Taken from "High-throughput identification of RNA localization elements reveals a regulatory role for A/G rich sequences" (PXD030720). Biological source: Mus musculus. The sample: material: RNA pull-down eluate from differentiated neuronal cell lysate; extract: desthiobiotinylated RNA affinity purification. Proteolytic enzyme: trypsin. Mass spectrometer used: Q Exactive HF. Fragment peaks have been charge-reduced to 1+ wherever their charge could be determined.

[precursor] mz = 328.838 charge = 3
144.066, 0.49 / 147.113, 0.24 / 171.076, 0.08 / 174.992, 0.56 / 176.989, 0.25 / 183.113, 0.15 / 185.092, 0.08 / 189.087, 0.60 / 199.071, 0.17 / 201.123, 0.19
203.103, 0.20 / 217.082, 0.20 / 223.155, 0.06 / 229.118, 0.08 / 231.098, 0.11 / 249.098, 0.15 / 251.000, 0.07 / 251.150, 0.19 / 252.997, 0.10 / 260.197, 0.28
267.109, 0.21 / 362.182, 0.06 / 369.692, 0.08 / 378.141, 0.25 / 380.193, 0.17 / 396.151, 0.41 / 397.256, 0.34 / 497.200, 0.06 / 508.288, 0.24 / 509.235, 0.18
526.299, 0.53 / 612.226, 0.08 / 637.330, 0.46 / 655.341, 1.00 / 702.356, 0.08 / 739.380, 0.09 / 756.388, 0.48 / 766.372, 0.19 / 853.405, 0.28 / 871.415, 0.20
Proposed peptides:
  LDTEEHLK - 99%
Mods: none; Formula: C42H69N11O16; Monoisotopic mass: 983.4924 Da; Cleavages seen: 7 of 7; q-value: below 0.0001; Taxon: Mus musculus; Measured neutral mass: 983.492 Da; Order not fixed by the main ion series: none
Marked peaks: 147.113: y_1; 189.087: int(DT-CO); 199.071: int(DT-H2O); 201.123: a_2; 203.103: int(TE-CO); 217.082: int(DT); 223.155: int(HL-CO); 229.118: b_2; 231.098: int(TE); 249.098: int(EH-H2O); 251.150: int(HL); 260.197: y_2; 267.109: int(EH); 362.182: int(EHL-H2O); 369.692: y_6-H2O²⁺; 378.141: int(EEH-H2O); 380.193: int(EHL); 396.151: int(EEH); 397.256: y_3; 497.200: int(TEEH); 508.288: y_4-H2O; 509.235: int(EEHL); 526.299: y_4; 637.330: y_5-H2O; 655.341: y_5; 756.388: y_6; 853.405: y_7-H2O; 871.415: y_7